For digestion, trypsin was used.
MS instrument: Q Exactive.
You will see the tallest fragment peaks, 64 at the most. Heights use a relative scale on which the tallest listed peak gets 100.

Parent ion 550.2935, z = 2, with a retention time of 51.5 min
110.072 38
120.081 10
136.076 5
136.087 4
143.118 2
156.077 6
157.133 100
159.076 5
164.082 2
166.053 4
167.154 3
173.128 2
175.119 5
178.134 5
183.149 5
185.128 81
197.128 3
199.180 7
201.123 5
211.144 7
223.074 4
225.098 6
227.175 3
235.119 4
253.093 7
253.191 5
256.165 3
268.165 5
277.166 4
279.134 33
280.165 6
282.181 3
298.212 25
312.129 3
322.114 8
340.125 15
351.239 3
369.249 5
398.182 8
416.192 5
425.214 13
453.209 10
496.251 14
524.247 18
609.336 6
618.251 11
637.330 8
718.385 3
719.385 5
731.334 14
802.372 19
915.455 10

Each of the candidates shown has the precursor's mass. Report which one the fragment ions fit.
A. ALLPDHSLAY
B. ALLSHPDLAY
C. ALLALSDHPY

Option C.

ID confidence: very strong
Marked peaks: 110.072: immonium H, 136.076: immonium Y, 157.133: a2, 173.128: int LS-28, 185.128: b2, 199.180: int LL-28, 201.123: int LS, 225.098: int DH-28, 227.175: int LL, 235.119: int HP, 253.093: int DH, 279.134: y2, 298.212: b3, 322.114: int SDH-18, 340.125: int SDH, 351.239: b4-18, 369.249: b4, 398.182: y3-18, 416.192: y3, 453.209: int LSDH, 618.251: y5, 731.334: y6, 802.372: y7, 915.455: y8